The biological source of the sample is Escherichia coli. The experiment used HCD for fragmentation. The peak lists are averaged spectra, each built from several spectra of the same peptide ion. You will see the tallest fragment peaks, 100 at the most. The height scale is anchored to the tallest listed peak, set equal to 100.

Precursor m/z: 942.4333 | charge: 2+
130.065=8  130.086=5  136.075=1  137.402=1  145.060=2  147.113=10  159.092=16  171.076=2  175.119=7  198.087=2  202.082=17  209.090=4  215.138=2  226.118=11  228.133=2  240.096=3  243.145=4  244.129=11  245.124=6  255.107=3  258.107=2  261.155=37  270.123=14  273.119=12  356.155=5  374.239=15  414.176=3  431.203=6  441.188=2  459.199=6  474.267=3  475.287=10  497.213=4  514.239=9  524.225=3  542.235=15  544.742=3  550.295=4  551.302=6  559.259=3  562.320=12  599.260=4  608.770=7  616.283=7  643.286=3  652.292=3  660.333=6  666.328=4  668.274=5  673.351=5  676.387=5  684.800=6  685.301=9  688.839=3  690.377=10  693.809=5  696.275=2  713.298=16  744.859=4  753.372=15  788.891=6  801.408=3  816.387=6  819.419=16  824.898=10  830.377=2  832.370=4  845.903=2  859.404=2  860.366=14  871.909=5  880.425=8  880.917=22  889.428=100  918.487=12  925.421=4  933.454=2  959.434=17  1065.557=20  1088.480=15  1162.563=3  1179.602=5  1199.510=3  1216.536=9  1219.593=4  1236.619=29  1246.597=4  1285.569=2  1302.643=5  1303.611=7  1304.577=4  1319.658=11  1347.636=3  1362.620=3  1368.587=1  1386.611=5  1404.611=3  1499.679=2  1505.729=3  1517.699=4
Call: SGGAW[Carboxymethyl]MGNFVEQSTLNK [almost certain]
PTMs: carboxymethylation on W5 | Monoisotopic mass: 1882.8520 Da | Matched intensity: 34% | Bond coverage: 14 of 16 | Protein: Dipeptidyl carboxypeptidase (dcp, P24171) | Organism: Escherichia coli | Order not shown by the fragments: S1-G2, W5-M6
Assignments: 130.086 y1-NH3, 145.060 b2, 147.113 y1, 159.092 imm W, 202.082 b3, 243.145 y2-H2O, 244.129 y2-NH3, 245.124 a4, 255.107 b4-H2O, 261.155 y2, 273.119 b4, 374.239 y3, 475.287 y4, 562.320 y5, 673.351 y6-NH3, 690.377 y6, 801.408 y7-H2O, 819.419 y7, 918.487 y8, 1065.557 y9, 1162.563 y10-NH3, 1179.602 y10, 1219.593 y11-NH3, 1236.619 y11